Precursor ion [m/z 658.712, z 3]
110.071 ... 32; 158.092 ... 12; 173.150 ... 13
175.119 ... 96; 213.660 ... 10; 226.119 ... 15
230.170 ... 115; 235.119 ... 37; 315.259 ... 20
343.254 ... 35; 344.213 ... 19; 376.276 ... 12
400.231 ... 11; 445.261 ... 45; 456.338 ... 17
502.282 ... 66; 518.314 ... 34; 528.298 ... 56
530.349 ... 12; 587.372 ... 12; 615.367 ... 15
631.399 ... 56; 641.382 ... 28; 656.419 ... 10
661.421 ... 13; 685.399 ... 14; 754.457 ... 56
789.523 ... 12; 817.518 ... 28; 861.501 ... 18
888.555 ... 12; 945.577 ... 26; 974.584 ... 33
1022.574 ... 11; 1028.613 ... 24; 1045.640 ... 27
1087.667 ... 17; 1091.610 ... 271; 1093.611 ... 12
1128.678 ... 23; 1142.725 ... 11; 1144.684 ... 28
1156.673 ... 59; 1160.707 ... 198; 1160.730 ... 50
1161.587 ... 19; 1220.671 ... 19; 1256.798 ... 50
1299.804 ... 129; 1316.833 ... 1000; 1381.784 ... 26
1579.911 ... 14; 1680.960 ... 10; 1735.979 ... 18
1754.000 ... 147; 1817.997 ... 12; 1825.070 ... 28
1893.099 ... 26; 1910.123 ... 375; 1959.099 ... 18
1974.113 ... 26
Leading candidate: (+229.16)-TK(+229.16)EAGM(+15.99)QPQLQIR - probable
PTMs: a TMT 6/10/11-plex tag on the N-terminus, a TMT 6/10/11-plex tag on K2 and oxidation on M6
Chemical formula: C79[13C]8H150N22[15N]2O25S
Share of listed intensity explained: 15%
Backbone bonds with an ion: 5 of 12
Protein: Hypoxia up-regulated protein 1 (HYOU1, Q9Y4L1)
Position in protein: 250-262
Observed mass: 1973.114 Da
Fragment annotation:
cleaved tag	230.170
y1	175.119
b7-CH4SO	1156.673
y6	754.457
b3	817.518
precursor	1974.113
b5	945.577
b9-CH4SO	1381.784
b6-CH4SO	1028.613
b7	1220.671
y12-CH4SO	1579.911
b4	888.555
a3	789.523
y1-NH3	158.092
y10-CH4SO	1093.611
y9-CH4SO	1022.574

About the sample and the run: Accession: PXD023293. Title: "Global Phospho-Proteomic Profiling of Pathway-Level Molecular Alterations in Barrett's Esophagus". Derived from Homo sapiens. Sample conditions: material: esophageal biopsy; multiplexed: Barrett's esophagus, paired adjacent normal and non-Barrett's control biopsies. Cleavage enzyme: trypsin. The instrument was Q Exactive HF-X. Peaks come from MaxQuant's processed lists, in which most multiply charged fragments are given as 1+.